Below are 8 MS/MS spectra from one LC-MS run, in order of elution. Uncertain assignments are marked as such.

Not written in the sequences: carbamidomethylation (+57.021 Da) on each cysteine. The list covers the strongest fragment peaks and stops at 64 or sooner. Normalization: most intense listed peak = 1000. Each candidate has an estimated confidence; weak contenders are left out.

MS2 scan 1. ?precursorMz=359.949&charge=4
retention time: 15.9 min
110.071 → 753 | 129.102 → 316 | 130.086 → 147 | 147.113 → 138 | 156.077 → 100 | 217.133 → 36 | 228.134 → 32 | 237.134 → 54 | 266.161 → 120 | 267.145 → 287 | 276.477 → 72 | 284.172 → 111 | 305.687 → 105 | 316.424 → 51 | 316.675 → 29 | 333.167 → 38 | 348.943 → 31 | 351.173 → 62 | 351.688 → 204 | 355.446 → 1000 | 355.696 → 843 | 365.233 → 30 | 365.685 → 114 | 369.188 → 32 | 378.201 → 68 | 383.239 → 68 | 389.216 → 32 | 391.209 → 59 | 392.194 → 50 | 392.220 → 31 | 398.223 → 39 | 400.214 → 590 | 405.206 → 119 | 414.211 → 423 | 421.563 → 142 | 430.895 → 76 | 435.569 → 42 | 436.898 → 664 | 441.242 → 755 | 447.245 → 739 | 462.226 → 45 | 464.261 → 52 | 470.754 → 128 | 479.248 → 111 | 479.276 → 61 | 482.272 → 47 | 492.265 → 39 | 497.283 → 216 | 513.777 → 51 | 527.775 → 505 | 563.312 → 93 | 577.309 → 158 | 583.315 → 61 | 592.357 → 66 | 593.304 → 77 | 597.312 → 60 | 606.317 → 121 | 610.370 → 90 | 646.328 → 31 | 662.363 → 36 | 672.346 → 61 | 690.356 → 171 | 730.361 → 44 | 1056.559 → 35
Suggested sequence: PFRTSTHLNVHK (secure)
Share of listed intensity explained: 64% | Backbone bonds with an ion: 8 of 11
Assignments: 110.071 = imm H, 129.102 = y1-H2O, 130.086 = y1-NH3, 147.113 = y1, 217.133 = a2, 228.134 = internal-LN, 237.134 = internal-VH, 266.161 = y2-H2O, 267.145 = y2-NH3, 276.477 = b7+++, 284.172 = y2, 305.687 = y5++, 355.446 = parent-H2O++++, 355.696 = parent-NH3++++, 365.233 = y3-H2O, 383.239 = y3, 398.223 = y10+++, 405.206 = b7-H2O++, 414.211 = b7++, 430.895 = b11+++, 447.245 = y11+++, 464.261 = internal-HLNV, 470.754 = b8++, 479.276 = y4-H2O, 497.283 = y4, 527.775 = b9++, 577.309 = b10++, 610.370 = y5, 662.363 = a6, 672.346 = b6-H2O, 690.356 = b6

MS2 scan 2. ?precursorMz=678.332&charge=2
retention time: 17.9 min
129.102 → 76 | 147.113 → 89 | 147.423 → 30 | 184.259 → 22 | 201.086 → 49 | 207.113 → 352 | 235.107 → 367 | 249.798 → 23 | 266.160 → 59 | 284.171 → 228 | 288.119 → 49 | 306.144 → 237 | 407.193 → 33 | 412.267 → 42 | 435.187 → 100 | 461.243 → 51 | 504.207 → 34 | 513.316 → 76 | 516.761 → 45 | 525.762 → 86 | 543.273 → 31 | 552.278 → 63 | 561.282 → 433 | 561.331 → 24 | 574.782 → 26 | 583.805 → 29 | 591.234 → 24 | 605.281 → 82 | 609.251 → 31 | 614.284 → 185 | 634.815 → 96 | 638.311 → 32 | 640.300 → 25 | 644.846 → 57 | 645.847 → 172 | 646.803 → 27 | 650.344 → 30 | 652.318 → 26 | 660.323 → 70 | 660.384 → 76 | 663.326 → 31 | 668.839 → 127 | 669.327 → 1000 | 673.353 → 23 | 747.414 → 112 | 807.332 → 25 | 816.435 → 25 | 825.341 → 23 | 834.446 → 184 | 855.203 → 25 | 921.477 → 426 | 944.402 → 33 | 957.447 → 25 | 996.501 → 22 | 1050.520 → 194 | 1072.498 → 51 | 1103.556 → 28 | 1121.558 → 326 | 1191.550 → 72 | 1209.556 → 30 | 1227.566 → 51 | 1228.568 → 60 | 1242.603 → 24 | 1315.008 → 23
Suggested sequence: SFAESSSFTKHK (secure)
Share of listed intensity explained: 81% | Backbone bonds with an ion: 11 of 11
Assignments: 129.102 = y1-H2O, 147.113 = y1, 201.086 = internal-AE, 207.113 = a2, 235.107 = b2, 266.160 = y2-H2O, 284.171 = y2, 288.119 = internal-AES, 306.144 = b3, 407.193 = a4, 412.267 = y3, 435.187 = b4, 461.243 = y8++, 504.207 = b5-H2O, 513.316 = y4, 516.761 = y9-H2O++, 525.762 = y9++, 552.278 = y10-H2O++, 561.282 = y10++, 605.281 = b11++, 609.251 = b6, 634.815 = y11++, 660.384 = y5, 669.327 = parent-H2O++, 747.414 = y6, 816.435 = y7-H2O, 825.341 = b8-H2O, 834.446 = y7, 921.477 = y8, 944.402 = b9, 1050.520 = y9, 1072.498 = b10, 1103.556 = y10-H2O, 1121.558 = y10, 1191.550 = b11-H2O, 1209.556 = b11

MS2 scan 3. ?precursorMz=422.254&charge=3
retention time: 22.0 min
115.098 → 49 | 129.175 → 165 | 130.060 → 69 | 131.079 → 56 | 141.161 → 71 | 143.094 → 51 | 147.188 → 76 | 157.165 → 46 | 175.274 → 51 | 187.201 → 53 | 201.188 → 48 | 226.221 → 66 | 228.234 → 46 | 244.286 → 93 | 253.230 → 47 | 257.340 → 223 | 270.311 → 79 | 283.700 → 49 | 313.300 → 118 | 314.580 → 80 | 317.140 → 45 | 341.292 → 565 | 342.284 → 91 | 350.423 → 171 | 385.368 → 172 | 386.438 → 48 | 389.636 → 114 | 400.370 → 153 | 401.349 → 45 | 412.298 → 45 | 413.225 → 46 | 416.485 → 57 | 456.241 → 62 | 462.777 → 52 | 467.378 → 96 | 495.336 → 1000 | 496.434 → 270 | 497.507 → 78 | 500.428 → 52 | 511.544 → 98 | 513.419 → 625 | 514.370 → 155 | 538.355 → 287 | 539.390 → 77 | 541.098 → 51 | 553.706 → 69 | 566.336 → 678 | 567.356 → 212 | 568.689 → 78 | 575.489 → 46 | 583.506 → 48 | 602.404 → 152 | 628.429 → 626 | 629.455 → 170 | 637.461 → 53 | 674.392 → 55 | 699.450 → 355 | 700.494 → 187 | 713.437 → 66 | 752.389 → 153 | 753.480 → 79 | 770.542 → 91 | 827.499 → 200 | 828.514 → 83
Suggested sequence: RALPGAADLRPK (uncertain)
Assignments: 566.336 = b6

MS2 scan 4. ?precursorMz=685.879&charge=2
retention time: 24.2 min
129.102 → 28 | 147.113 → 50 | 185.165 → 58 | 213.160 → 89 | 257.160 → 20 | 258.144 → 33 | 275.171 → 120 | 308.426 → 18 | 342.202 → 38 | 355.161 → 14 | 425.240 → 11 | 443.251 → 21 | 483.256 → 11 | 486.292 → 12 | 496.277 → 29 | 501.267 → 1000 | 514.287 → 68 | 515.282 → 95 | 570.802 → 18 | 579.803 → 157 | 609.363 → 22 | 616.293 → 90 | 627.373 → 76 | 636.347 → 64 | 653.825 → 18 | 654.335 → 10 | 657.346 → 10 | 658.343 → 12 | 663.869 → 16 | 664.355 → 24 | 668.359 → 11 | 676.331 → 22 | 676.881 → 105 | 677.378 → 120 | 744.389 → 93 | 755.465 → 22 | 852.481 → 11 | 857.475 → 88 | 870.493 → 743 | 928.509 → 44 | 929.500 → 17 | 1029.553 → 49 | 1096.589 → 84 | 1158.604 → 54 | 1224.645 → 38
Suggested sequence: VLETALKDPEQK (secure)
Share of listed intensity explained: 96% | Backbone bonds with an ion: 10 of 11
Assignments: 129.102 = y1-H2O, 147.113 = y1, 185.165 = a2, 213.160 = b2, 257.160 = y2-H2O, 258.144 = y2-NH3, 275.171 = y2, 342.202 = b3, 355.161 = internal-PEQ, 425.240 = b4-H2O, 443.251 = b4, 483.256 = y4-H2O, 486.292 = a5, 496.277 = b5-H2O, 501.267 = y4, 514.287 = b5, 515.282 = y9++, 570.802 = y10-H2O++, 579.803 = y10++, 609.363 = b6-H2O, 616.293 = y5, 627.373 = b6, 636.347 = y11++, 676.881 = parent-H2O++, 677.378 = parent-H2O++ isotope, 744.389 = y6, 755.465 = b7, 852.481 = b8-H2O, 857.475 = y7, 870.493 = b8, 928.509 = y8, 1029.553 = y9, 1096.589 = b10, 1158.604 = y10, 1224.645 = b11

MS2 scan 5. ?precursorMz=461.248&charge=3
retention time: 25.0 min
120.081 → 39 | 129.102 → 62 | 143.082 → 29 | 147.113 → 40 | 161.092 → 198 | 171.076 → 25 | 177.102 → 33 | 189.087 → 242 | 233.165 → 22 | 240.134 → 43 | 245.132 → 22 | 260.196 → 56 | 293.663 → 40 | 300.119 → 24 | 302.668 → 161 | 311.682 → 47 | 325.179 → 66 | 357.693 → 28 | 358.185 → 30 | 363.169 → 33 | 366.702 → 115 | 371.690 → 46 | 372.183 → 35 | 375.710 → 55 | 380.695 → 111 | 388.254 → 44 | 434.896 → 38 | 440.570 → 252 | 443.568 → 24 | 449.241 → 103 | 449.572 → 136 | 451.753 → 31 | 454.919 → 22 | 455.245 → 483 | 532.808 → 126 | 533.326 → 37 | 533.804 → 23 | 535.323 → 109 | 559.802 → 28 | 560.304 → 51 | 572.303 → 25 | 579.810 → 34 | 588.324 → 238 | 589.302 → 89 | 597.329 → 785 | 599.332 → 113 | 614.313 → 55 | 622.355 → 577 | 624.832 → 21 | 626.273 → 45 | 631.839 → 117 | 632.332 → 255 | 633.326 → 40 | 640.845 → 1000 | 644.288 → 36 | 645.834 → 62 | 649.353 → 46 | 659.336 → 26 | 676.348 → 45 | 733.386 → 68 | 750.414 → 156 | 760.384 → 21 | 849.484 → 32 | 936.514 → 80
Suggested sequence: TSEKSVQSFQLK (secure)
Share of listed intensity explained: 71% | Backbone bonds with an ion: 11 of 11
Assignments: 120.081 = imm F, 129.102 = y1-H2O, 147.113 = y1, 161.092 = a2, 171.076 = b2-H2O, 189.087 = b2, 260.196 = y2, 300.119 = b3-H2O, 311.682 = y5++, 363.169 = internal-QSF, 366.702 = y6-H2O++, 371.690 = b7-H2O++, 372.183 = b7-NH3++, 375.710 = y6++, 380.695 = b7++, 388.254 = y3, 455.245 = parent-H2O+++, 532.808 = y9++, 535.323 = y4, 588.324 = y10-H2O++, 597.329 = y10++, 614.313 = b6-H2O, 622.355 = y5, 631.839 = y11-H2O++, 640.845 = y11++, 733.386 = y6-NH3, 750.414 = y6, 760.384 = b7, 849.484 = y7, 936.514 = y8

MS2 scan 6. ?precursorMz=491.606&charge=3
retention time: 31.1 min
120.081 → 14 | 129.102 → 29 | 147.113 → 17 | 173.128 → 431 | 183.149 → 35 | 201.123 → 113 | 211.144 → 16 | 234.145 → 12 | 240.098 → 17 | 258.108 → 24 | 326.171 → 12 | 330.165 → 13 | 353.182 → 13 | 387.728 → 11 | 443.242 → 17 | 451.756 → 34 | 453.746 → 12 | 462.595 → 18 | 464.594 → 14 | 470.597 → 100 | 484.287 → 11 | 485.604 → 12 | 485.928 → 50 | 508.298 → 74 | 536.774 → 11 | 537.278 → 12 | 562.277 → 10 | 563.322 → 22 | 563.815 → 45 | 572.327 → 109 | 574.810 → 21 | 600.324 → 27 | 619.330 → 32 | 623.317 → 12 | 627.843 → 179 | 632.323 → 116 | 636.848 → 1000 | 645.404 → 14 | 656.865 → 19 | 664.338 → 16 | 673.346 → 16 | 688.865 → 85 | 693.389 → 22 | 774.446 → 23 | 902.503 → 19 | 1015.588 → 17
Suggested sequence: SIEQLQETLRQK (secure)
Share of listed intensity explained: 79% | Backbone bonds with an ion: 8 of 11
Assignments: 129.102 = y1-H2O, 147.113 = y1, 173.128 = a2, 201.123 = b2, 240.098 = internal-EQ-H2O, 258.108 = internal-EQ, 330.165 = b3, 387.728 = y6++, 443.242 = y7-NH3++, 451.756 = y7++, 462.595 = y11+++, 485.604 = parent-H2O+++, 485.928 = parent-NH3+++, 508.298 = y8++, 563.322 = y9-H2O++, 563.815 = y9-NH3++, 572.327 = y9++, 627.843 = y10-H2O++, 636.848 = y10++, 645.404 = y5, 693.389 = y11++, 774.446 = y6, 902.503 = y7, 1015.588 = y8

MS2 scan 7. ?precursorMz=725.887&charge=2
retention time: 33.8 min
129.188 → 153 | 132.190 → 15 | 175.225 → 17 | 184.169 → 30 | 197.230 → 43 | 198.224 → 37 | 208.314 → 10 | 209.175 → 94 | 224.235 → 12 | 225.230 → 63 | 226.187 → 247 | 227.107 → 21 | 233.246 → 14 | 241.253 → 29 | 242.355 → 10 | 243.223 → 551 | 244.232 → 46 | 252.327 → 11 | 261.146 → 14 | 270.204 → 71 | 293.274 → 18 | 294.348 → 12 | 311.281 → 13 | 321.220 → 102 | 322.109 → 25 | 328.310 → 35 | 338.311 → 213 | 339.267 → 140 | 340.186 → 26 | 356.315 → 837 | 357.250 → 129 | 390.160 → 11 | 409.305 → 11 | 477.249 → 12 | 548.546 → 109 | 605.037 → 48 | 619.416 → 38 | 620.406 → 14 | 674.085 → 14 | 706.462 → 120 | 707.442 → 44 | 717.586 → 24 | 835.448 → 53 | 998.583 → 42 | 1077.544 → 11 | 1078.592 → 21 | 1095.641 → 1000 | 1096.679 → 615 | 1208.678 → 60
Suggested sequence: NKIPYESPIFSR (uncertain)
Assignments: 1077.544 = y9-H2O

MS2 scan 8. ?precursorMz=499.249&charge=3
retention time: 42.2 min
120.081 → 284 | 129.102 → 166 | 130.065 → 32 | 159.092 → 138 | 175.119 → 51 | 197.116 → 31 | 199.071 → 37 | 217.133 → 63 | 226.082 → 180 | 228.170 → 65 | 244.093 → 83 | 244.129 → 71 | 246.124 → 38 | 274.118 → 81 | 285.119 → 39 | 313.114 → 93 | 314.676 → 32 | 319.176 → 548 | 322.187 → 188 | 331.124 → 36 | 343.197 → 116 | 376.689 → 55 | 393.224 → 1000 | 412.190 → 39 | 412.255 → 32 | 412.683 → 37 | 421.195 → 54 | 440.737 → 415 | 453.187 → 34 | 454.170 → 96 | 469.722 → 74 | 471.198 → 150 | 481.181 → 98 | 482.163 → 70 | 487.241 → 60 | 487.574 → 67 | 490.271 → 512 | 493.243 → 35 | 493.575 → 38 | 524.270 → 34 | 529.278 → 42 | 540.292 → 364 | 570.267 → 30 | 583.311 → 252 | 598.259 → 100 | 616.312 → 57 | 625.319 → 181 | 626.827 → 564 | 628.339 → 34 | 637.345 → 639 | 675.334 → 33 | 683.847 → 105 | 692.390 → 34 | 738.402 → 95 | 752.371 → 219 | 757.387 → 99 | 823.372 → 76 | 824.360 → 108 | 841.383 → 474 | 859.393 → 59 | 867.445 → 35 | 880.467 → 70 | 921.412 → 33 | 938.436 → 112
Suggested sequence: ENSWVKDPFAFR (secure)
Share of listed intensity explained: 79% | Backbone bonds with an ion: 11 of 11
Assignments: 120.081 = imm F, 159.092 = imm W, 175.119 = y1, 197.116 = y3++, 226.082 = b2-H2O, 228.170 = internal-VK, 244.093 = b2, 244.129 = internal-KD, 246.124 = internal-SW-CO, 274.118 = internal-SW, 313.114 = b3-H2O, 319.176 = y5++, 322.187 = y2, 331.124 = b3, 343.197 = internal-VKD, 376.689 = y6++, 393.224 = y3, 421.195 = b7-H2O++, 440.737 = y7++, 469.722 = b8-H2O++, 490.271 = y8++, 493.243 = parent-H2O+++, 493.575 = parent-NH3+++, 529.278 = internal-WVKD, 540.292 = y4, 583.311 = y9++, 598.259 = b5-H2O, 626.827 = y10++, 637.345 = y5, 675.334 = y11-NH3++, 683.847 = y11++, 752.371 = y6, 841.383 = b7-H2O, 859.393 = b7, 880.467 = y7, 938.436 = b8-H2O

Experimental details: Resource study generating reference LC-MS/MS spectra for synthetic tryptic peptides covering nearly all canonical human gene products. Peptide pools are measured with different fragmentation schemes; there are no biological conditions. Conditions of this sample: run type: standard. Precursors were fragmented using HCD. Material: synthetic peptides.